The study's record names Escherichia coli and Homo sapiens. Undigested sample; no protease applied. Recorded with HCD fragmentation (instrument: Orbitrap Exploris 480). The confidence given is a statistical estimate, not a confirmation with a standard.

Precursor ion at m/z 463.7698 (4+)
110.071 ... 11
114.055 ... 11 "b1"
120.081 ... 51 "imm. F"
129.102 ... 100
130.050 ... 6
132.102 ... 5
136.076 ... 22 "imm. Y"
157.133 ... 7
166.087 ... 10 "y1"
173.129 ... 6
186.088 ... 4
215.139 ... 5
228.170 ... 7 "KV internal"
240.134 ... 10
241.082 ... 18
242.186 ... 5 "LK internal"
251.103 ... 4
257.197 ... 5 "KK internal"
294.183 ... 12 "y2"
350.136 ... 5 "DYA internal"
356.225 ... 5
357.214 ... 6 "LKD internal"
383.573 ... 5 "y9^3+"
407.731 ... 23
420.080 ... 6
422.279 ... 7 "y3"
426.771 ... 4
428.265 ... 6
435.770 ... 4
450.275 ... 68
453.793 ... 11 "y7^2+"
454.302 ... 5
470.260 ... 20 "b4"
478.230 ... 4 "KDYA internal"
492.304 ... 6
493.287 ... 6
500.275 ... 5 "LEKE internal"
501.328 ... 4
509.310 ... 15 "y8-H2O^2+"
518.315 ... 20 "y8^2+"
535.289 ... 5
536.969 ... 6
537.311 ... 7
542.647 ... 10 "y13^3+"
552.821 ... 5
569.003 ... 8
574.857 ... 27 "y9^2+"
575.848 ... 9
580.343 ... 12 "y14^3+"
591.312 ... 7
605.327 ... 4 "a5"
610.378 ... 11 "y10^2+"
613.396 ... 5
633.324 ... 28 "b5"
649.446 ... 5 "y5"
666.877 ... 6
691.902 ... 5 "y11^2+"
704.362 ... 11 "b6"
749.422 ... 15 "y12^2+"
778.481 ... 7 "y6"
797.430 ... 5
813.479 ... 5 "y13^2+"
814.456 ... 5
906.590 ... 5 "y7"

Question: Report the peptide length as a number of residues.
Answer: 15 residues.

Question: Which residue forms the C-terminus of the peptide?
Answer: F, phenylalanine.

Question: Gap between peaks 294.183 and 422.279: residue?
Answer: A residue mass of 128.095, that of lysine (K), matches the observed gap of 128.096.

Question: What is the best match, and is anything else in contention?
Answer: [+42.0106]-ALKDYALEKEKVKKF, 99%

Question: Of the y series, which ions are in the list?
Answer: y1, y2, y3, y5, y6, y7, y8, y9, y10, y11, y12, y13 and y14.

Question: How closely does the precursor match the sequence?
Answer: The computed m/z is 463.7699; the error is therefore -0.3 ppm.